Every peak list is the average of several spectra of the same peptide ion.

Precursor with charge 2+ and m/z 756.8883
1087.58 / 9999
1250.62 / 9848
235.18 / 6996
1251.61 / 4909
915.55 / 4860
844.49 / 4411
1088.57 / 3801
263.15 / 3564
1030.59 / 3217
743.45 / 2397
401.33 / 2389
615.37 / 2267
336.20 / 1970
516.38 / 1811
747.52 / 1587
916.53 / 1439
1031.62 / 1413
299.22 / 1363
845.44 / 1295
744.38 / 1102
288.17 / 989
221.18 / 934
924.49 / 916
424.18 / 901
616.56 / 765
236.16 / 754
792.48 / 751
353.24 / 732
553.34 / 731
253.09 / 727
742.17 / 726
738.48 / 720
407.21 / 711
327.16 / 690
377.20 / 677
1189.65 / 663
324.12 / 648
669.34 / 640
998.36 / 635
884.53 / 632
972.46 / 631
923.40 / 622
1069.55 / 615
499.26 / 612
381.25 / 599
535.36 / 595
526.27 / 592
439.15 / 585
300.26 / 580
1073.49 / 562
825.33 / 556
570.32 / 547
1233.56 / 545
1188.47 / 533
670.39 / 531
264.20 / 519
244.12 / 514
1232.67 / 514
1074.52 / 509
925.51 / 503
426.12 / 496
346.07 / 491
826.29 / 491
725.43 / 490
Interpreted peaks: 288.17 = y2 +LR | 401.33 = y3 +L | 516.38 = y4 +D | 615.37 = y5 +V | 743.45 = y6 +Q | 844.49 = y7 +T | 915.55 = y8 +A | 1030.59 = y9 +D | 1087.58 = y10 +G | 1250.62 = y11 +Y | 263.15 = b2 +VY | 426.12 = b3 +Y | 669.34 = b6 +GDA | 499.26 = y4-NH3 | 725.43 = y6-H2O | 1069.55 = y10-H2O | 1232.67 = y11-H2O | 1233.56 = y11-NH3 | 235.18 = a2 | 570.32 = a5 | 616.56 = y5+i | 744.38 = y6+i | 845.44 = y7+i | 916.53 = y8+i | 1031.62 = y9+i | 1088.57 = y10+i | 1251.61 = y11+i
Interpretation: VYYGDATQVDLLR
ID confidence: near certain, 99%
Chemical formula: C68H105N17O22 | Bonds covered: 10 of 12 | Source protein: Glutathione-regulated potassium-efflux system protein KefB (kefB, P45522) | Taxon: Escherichia coli | Residues the ladder does not order: V1-Y2, L12-R13

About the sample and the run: The sample was taken from Escherichia coli. Frag. method: HCD. Fragment m/z values are accurate only to about 0.5.